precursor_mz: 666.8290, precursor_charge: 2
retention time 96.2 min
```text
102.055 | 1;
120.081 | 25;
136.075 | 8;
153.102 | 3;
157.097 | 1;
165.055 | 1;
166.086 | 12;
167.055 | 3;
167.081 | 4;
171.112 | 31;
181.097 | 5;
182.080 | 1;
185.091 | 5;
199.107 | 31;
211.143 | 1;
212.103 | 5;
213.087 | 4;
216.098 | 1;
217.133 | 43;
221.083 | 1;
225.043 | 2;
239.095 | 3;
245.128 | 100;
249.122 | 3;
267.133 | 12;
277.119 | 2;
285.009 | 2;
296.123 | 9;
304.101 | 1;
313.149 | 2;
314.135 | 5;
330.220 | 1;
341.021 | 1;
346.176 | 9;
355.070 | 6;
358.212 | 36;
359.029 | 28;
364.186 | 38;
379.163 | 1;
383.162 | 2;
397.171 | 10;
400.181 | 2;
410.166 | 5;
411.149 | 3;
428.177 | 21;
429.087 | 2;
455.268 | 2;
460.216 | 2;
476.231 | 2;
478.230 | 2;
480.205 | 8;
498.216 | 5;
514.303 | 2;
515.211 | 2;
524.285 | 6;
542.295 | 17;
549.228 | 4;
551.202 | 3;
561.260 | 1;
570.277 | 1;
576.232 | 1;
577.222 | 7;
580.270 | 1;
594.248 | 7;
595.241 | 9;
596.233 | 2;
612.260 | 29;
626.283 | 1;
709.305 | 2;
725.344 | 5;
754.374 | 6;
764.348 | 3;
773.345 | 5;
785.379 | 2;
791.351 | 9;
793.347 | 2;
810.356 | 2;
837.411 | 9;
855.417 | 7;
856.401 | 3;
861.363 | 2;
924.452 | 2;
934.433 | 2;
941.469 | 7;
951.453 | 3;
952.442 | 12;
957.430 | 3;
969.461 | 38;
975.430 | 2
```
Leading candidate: PFLPSPDTNPTF [near certain, 99%]
Monoisotopic mass: 1331.6398 Da; Precursor mass error: +2.8 ppm; Cleavages seen: 9 of 11; Protein's organism: Homo sapiens
Labelled peaks: 166.086: y1; 267.133: y2; 364.186: y3; 478.230: y4; 791.351: y7; 975.430: y9; 245.128: b2; 358.212: b3; 455.268: b4; 542.295: b5; 754.374: b7; 855.417: b8; 969.461: b9; 249.122: y2-H2O; 346.176: y3-H2O; 460.216: y4-H2O; 561.260: y5-H2O; 773.345: y7-H2O; 861.363: y8-NH3; 957.430: y9-H2O; 524.285: b5-H2O; 837.411: b8-H2O; 951.453: b9-H2O; 952.442: b9-NH3; 217.133: a2; 330.220: a3; 514.303: a5; 941.469: a9; 157.097: int(PS-CO); 167.081: int(PS-H2O); 171.112: int(PT-CO); 181.097: int(PT-H2O); 185.091: int(PS); 199.107: int(PT); 211.143: int(LP); 212.103: int(NP); 213.087: int(PD); 216.098: int(TN); 296.123: int(PDT-H2O); 313.149: int(TNP); 314.135: int(PDT); 397.171: int(PSPD); 428.177: int(PDTN); 498.216: int(PSPDT); 612.260: int(PSPDTN); 120.081: imm F

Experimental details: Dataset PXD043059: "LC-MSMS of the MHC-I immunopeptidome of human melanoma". The sample material stems from Homo sapiens. Experimental condition: extract: MHC class I immunoprecipitated peptides. Sample preparation did not include digestion with a protease. The measurements were made on orbitrap.